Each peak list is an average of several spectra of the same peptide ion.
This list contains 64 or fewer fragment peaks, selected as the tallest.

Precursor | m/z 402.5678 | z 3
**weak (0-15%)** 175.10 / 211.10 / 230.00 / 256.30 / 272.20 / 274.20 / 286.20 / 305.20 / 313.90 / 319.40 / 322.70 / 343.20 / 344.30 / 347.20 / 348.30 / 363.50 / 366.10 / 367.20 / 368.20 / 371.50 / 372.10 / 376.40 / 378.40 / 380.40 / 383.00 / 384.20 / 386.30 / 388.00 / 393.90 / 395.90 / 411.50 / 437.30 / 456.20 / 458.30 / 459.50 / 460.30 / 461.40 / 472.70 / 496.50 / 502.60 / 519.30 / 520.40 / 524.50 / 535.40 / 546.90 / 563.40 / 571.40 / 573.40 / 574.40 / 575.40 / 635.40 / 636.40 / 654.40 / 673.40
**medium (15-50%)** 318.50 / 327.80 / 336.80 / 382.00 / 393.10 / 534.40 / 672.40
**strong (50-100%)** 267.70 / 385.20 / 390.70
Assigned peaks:
175.10	y1 +R
274.20	y2 +V
437.30	y3 +Y
534.40	y4 +P
267.70	y4²⁺
635.40	y5 +T
318.50	y5²⁺
571.40	b5
286.20	b5²⁺
672.40	b6 +T
336.80	b6²⁺
385.20	b7²⁺ +P
654.40	b6-H2O
327.80	b6-H2O²⁺
535.40	y4 13C
673.40	b6 13C
Peptide call: IKEVTTPYVR, probability 0.99
Modified residues: none
Chemical formula: C55H92N14O16
Bond coverage: 5 of 9

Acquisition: Organism(s): Rattus norvegicus. Fragmentation was carried out by CID. Fragments were measured at unit resolution, so match them within 0.5 m/z.